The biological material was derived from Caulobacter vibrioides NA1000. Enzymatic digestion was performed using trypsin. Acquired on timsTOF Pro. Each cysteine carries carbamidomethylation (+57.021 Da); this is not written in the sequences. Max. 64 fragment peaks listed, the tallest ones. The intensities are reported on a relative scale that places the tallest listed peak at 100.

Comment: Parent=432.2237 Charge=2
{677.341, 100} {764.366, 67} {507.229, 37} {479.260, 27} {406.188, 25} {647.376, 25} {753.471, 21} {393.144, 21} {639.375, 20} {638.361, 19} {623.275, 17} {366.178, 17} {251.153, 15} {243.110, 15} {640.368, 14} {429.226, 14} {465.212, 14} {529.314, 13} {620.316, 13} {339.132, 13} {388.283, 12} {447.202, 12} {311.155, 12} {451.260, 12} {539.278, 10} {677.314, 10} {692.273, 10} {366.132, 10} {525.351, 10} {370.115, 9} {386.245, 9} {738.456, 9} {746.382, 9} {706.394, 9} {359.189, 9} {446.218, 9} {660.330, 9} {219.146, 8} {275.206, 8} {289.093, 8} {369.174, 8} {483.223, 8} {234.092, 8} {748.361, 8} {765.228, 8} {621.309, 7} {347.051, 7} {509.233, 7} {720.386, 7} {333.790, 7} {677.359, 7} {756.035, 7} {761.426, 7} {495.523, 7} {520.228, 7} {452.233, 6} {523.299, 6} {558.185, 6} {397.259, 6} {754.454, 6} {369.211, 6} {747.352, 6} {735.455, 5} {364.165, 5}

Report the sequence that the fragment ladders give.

Since the precursor at m/z 432.2237 has charge 2+, its neutral mass is 862.433 Da.

From the C-terminus, the y series, with water plus one proton (19.018) as its origin:
y(n) 406.188: +387.170 = a stretch of undetermined residues
y(n) 507.229: +101.041 = T
y(n) 620.316: +113.087 = L/I
y(n) 677.341: +57.025 = G
y(n) 764.366: +87.025 = S
Whole peptide (MH+) minus the last y ion: 99.07 = V

These steps get as far as VSGLT<387.170>, leaving the gaps open. Read L as L or I.

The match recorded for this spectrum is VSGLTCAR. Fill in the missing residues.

- C[+57.0215]AR: calculated 387.169, observed 387.170
Its calculated mass is 862.433 Da, and the precursor gives 862.433.

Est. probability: 99%
Matched peaks: y6 677.341; y7 764.366; y4 507.229; y3 406.188; y5 620.316; int(SGLT) 359.189; y7-NH3 747.352